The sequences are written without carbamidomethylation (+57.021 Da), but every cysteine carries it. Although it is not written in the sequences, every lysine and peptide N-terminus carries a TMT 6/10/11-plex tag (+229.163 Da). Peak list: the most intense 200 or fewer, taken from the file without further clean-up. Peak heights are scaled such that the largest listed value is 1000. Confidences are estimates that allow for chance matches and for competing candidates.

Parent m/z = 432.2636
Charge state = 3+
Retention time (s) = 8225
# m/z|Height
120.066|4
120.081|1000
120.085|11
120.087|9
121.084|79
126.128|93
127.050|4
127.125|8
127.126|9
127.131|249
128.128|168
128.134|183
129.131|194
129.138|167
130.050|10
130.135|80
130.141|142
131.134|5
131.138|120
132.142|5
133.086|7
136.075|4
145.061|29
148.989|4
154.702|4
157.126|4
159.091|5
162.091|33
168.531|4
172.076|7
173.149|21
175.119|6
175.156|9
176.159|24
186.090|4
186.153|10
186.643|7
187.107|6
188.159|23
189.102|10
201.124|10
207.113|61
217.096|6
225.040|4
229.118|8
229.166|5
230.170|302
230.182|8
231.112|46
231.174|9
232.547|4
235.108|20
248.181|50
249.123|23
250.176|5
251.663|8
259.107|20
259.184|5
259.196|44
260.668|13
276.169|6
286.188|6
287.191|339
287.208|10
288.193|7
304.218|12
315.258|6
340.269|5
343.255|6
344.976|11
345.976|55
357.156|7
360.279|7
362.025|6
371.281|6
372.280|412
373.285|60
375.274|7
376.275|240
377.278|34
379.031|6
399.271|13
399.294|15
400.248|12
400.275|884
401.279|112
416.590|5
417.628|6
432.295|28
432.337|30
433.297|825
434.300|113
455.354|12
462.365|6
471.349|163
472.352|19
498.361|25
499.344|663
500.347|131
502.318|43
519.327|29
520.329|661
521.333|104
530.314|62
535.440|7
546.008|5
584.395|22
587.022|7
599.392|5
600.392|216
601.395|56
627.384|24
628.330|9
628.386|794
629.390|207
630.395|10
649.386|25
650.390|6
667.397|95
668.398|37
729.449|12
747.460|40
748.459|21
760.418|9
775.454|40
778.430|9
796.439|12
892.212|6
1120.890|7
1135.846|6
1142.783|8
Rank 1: GIVEFSGK
Probability: 99%
Explained intensity: 82% | Protein match: Non-POU domain-containing octamer-binding protein (NONO, Q15233) | Organism: Homo sapiens
Annotation: immonium F 120.081 | immonium F+i 121.084 | reporter 126.128 | internal SG-H2O 127.050 | reporter 127.125 | reporter 127.126 | reporter 127.131 | reporter 128.128 | reporter 128.134 | reporter 129.131 | reporter 129.138 | reporter 130.135 | reporter 130.141 | reporter 131.134 | reporter 131.138 | reporter+i 132.142 | internal SG 145.061 | internal VE-CO 201.124 | internal FS-CO 207.113 | internal FS-H2O 217.096 | internal VE 229.118 | tag ion 230.170 | tag ion+i 231.174 | internal FS 235.108 | y3-H2O^2 251.663 | a1 259.196 | y3^2 260.668 | b1 287.191 | b1+i 288.193 | a2 372.280 | a2+i 373.285 | y1 376.275 | y1+i 377.278 | b2 400.275 | b2+i 401.279 | a3 471.349 | a3+i 472.352 | b3 499.344 | b3+i 500.347 | y3-H2O 502.318 | y3 520.329 | y3+i 521.333 | a4 600.392 | a4+i 601.395 | b4 628.386 | b4+i 629.390 | b4+2i 630.395 | y4-H2O 649.386 | y4-H2O+i 650.390 | y4 667.397 | y4+i 668.398 | a5 747.460 | a5+i 748.459 | b5 775.454 | y5-H2O 778.430 | y5 796.439

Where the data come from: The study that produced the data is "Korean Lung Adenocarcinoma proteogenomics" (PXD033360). In terms of species, the sample is from Homo sapiens. Sample conditions: material: lung tissue; clinical group: never-smoker lung adenocarcinoma without EGFR or ALK alteration; extract: tryptic peptides, high-pH reversed-phase fraction, global proteome; fraction: 11. The proteins were cleaved with trypsin. Run on Q Exactive, fragmented with HCD.